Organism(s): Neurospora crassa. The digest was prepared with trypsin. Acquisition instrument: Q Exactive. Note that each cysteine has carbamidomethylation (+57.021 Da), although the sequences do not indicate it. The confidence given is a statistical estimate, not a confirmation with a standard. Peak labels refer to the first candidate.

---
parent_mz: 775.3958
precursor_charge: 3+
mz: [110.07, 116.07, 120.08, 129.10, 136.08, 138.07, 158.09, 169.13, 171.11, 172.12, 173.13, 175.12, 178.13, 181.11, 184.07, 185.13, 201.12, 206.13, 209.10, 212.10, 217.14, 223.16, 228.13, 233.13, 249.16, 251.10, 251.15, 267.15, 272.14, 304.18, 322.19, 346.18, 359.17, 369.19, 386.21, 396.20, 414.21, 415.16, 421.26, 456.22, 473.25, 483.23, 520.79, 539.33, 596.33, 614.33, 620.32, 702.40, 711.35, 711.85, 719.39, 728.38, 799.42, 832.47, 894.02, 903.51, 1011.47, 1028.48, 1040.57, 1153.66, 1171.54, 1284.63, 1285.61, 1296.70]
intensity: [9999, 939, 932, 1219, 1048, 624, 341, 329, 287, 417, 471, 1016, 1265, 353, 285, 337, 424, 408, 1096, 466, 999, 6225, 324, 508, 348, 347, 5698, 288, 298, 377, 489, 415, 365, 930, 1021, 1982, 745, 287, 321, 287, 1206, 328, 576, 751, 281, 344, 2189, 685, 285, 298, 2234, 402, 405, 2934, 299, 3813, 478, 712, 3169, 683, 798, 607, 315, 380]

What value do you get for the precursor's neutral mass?
Evaluating 3 × (m/z − 1.00728) gives 2323.166 Da.

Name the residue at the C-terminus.
Residue: arginine (R).

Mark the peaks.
[(175.12, "y1"), (386.21, "y3"), (473.25, "y4"), (620.32, "y5"), (719.39, "y6"), (832.47, "y7"), (903.51, "y8"), (1040.57, "y9"), (520.79, "y9^2"), (1153.66, "y10"), (1296.70, "y11"), (251.15, "b2"), (414.21, "b3"), (614.33, "b5"), (728.38, "b6"), (799.42, "b7"), (1028.48, "b9"), (1171.54, "b10"), (1284.63, "b11"), (711.35, "b12^2"), (158.09, "y1-NH3"), (272.14, "y2-NH3"), (369.19, "y3-NH3"), (456.22, "y4-NH3"), (396.20, "b3-H2O"), (483.23, "b4-H2O"), (596.33, "b5-H2O"), (1011.47, "b9-NH3"), (223.16, "a2"), (173.13, "int(SL-CO)"), (181.11, "int(HA-CO)"), (185.13, "int(AL)"), (201.12, "int(SL)"), (209.10, "int(HA)"), (212.10, "int(PN)"), (228.13, "int(LN)"), (251.10, "int(YS)"), (322.19, "int(IHA)"), (415.16, "int(NAND)"), (421.26, "int(HALV)"), (110.07, "imm(H)"), (120.08, "imm(F)"), (136.08, "imm(Y)"), (711.85, "b12^2 13C")]

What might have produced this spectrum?
1) HLYSLNANDE(me)IHALVFSPNR 90%

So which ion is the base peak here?
m/z 110.07 is identified as imm(H), representing the immonium ion of histidine.